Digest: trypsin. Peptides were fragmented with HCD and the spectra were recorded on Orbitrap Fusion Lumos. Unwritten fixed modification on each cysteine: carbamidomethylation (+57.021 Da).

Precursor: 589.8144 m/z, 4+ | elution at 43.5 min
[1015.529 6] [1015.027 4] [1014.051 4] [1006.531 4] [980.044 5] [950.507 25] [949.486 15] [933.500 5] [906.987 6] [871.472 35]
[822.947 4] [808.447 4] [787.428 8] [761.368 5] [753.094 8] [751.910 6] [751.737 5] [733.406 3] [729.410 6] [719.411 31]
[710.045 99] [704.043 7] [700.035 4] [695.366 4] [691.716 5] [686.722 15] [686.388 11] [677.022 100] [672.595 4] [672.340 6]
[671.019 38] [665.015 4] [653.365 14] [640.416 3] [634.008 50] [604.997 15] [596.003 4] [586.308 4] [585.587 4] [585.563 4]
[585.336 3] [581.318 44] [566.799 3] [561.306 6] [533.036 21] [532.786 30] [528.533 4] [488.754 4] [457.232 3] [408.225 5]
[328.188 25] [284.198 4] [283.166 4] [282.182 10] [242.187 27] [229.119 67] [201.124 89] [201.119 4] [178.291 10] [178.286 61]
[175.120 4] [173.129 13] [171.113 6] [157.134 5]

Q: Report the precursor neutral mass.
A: The neutral mass is 2355.228 Da, from (m/z − 1.00728) × 4.

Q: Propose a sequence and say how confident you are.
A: DLVESAPAALKEGVSKDDAEALK
Posterior probability: 0.99

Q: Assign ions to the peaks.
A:
761.37,y7
488.75,y9++
566.80,y11++
695.37,y13++
751.91,y14++
787.43,y15++
822.95,y16++
871.47,y17++
581.32,y17+++
906.99,y18++
605.00,y18+++
950.51,y19++
634.01,y19+++
1015.03,y20++
677.02,y20+++
710.05,y21+++
532.79,y21++++
229.12,b2
328.19,b3
457.23,b4
242.19,y2-H2O
201.12,a2
533.04,y21++++ isotope
1015.53,y20++ isotope